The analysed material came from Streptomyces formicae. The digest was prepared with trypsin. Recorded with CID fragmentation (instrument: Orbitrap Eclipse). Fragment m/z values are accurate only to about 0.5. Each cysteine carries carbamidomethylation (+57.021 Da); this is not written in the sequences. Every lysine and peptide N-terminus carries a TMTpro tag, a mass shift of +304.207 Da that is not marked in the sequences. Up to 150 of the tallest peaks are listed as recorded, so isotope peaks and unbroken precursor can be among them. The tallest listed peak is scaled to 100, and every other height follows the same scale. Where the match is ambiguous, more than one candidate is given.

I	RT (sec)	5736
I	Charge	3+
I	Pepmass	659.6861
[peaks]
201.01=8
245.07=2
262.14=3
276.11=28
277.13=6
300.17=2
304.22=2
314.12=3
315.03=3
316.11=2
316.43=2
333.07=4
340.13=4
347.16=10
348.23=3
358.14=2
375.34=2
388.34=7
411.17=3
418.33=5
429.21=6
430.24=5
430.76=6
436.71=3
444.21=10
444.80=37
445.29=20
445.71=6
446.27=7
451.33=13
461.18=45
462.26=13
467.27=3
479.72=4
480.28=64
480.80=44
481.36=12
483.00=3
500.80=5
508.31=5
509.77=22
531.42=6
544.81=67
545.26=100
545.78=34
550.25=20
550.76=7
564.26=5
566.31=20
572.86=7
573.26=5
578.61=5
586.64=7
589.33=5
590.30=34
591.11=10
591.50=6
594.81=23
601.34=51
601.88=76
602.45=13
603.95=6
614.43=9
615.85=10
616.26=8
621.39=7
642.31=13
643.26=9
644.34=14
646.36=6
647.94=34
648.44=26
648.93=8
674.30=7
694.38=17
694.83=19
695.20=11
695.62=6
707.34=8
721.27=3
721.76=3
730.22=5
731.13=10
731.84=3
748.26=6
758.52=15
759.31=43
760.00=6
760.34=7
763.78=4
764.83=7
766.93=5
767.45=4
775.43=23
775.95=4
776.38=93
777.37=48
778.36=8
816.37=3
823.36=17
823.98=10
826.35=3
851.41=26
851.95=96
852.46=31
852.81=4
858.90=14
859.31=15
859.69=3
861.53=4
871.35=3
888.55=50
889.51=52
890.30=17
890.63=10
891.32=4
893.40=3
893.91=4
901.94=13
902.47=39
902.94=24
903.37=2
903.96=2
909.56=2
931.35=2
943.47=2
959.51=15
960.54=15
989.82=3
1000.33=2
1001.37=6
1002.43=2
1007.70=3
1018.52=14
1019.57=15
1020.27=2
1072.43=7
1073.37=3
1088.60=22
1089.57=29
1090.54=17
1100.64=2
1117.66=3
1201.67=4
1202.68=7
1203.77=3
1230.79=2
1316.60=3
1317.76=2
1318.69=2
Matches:
  LLDEIAELDAENATR (confident, 99%)
Error: -1.1 ppm
Backbone bonds with an ion: 13 of 14
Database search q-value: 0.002
From protein: Inosine-5'-monophosphate dehydrogenase (KY5_4859, A0A291QED8)
Taxon: Streptomyces formicae
Neutral mass: 1976.036 Da
Cleavage: one end was not made by the enzyme
Residues the ladder does not order: D9-A10
Peak identities: 276.11 y2, 347.16 y3, 418.33 b1, 444.21 y4-NH3, 445.29 y8++, 461.18 y4, 462.26 y4 iso1, 509.77 y9++, 531.42 b2, 544.81 b7++, 545.26 y10++, 573.26 y5-NH3, 590.30 y5, 591.11 y5 iso1, 601.34 b8++, 644.34 y6-NH3, 646.36 b3, 694.38 b10++, 759.31 b11++ or y7-NH3, 775.43 b4, 776.38 y7, 777.37 y7 iso1, 851.41 b13++, 888.55 b5, 889.51 y8, 901.94 b14++, 959.51 b6, 1018.52 y9, 1088.60 b7, 1089.57 y10, 1090.54 y10 iso1, 1201.67 b8, 1202.68 y11, 1203.77 y11 iso1